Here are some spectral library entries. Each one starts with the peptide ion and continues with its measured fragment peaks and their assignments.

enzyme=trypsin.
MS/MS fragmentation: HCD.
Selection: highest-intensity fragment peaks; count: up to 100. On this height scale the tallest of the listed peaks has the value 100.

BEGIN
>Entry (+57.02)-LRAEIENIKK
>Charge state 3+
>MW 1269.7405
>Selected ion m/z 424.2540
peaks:
[88.039, 2]
[88.076, 22]
[91.704, 5]
[98.096, 8]
[101.071, 5]
[102.055, 38] = imm. E
[110.071, 3]
[111.116, 2]
[112.087, 3] = imm. R-NH3
[113.071, 2]
[115.087, 3]
[116.070, 2]
[120.081, 6]
[127.086, 2]
[129.065, 2]
[129.102, 100] = y1-H2O
[130.050, 5]
[130.086, 22] = y1-NH3
[136.075, 6]
[141.102, 5]
[143.118, 52] = a1
[147.113, 24] = y1
[149.023, 7]
[155.081, 4]
[157.133, 3]
[158.092, 2]
[164.111, 2] = b2^2+
[173.092, 5]
[173.128, 7]
[175.119, 10]
[182.081, 3]
[183.112, 3]
[185.128, 2]
[185.164, 3]
[193.097, 2]
[197.128, 6]
[199.180, 3]
[199.610, 3]
[200.139, 13]
[201.086, 4]
[213.609, 6]
[214.156, 3]
[215.139, 6]
[225.123, 2]
[226.082, 5]
[227.642, 2]
[228.133, 5]
[229.160, 3]
[241.640, 2]
[242.147, 2]
[242.186, 9]
[243.134, 4]
[244.092, 9]
[246.155, 2]
[247.147, 3]
[250.153, 5]
[251.671, 3] = y4^2+
[253.165, 27]
[257.196, 8] = y2-H2O
[260.197, 2]
[264.151, 8] = b4^2+
[275.178, 3]
[275.207, 19] = y2
[294.180, 2]
[297.166, 4]
[297.689, 2]
[307.185, 5] = y5-H2O^2+
[310.186, 2] = b2-NH3
[311.171, 3]
[322.183, 2]
[327.213, 7] = b2
[329.190, 3]
[339.202, 3]
[357.180, 8]
[370.254, 2] = a3
[381.223, 2] = b3-NH3
[388.292, 7] = y3
[398.247, 9] = b3
[437.253, 2] = y7^2+
[482.273, 13]
[483.270, 3]
[485.317, 4]
[499.298, 21] = a4
[502.334, 14] = y4
[527.293, 85] = b4
[550.823, 3] = y9^2+
[571.830, 3]
[594.371, 2]
[595.357, 3]
[596.340, 3]
[612.379, 3] = a5
[613.366, 8] = y5-H2O
[614.356, 4] = y5-NH3
[631.377, 10] = y5
[640.376, 19] = b5
[741.413, 2]
[769.422, 5] = b6
[883.465, 5] = b7
[884.451, 2]
[968.542, 2]
END
Match confidence: fairly confident, 90%

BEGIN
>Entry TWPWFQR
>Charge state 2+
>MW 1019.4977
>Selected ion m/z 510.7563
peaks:
[71.069, 2]
[72.081, 30]
[74.061, 11] = a1
[81.487, 3]
[84.045, 8] = imm. Q-NH3
[84.081, 10]
[85.040, 4]
[86.097, 100]
[87.056, 5]
[88.040, 4]
[88.076, 3]
[89.060, 2]
[91.678, 2]
[98.097, 2]
[101.071, 8] = imm. Q
[102.055, 4]
[110.071, 12]
[118.050, 2]
[120.081, 32] = imm. F
[123.042, 2]
[125.071, 5]
[129.056, 2]
[129.066, 23]
[129.102, 10]
[130.064, 6]
[130.086, 4]
[132.081, 16]
[132.102, 7]
[136.075, 12]
[141.102, 4]
[143.118, 15]
[147.112, 6]
[149.023, 4]
[155.081, 2]
[155.118, 2]
[157.134, 2]
[159.091, 11] = imm. W
[165.055, 2]
[166.086, 5]
[167.092, 2]
[169.097, 2]
[171.113, 3]
[173.129, 3]
[175.119, 12] = y1
[177.102, 23]
[182.081, 3]
[183.113, 2]
[185.128, 3]
[185.164, 3]
[186.123, 7]
[187.086, 14]
[187.144, 2]
[188.071, 6]
[193.097, 2]
[199.180, 6]
[200.139, 10]
[201.123, 4]
[204.134, 2]
[205.097, 3]
[213.160, 3]
[214.118, 3]
[217.118, 4]
[227.175, 2]
[228.134, 7]
[233.165, 4]
[243.113, 2]
[245.165, 3]
[251.149, 2]
[255.144, 4]
[256.144, 5]
[256.201, 4]
[260.139, 34] = a2
[261.138, 4]
[272.170, 2]
[273.159, 2]
[284.141, 6]
[284.195, 3]
[288.133, 10] = b2
[290.186, 16]
[309.201, 4]
[318.181, 4]
[341.218, 2]
[367.192, 16] = y5^2+
[375.165, 2]
[383.265, 2]
[431.207, 2] = PWF internal
[433.214, 2] = y3-NH3
[450.245, 10] = y3
[453.680, 3]
[476.262, 7]
[591.281, 5]
[624.404, 3]
[636.325, 12] = y4
[661.396, 2]
[704.370, 13]
[716.352, 4] = y5-NH3
[733.376, 46] = y5
[808.471, 3]
[817.451, 3]
[1043.584, 2]
END
Match confidence: fairly confident, 85%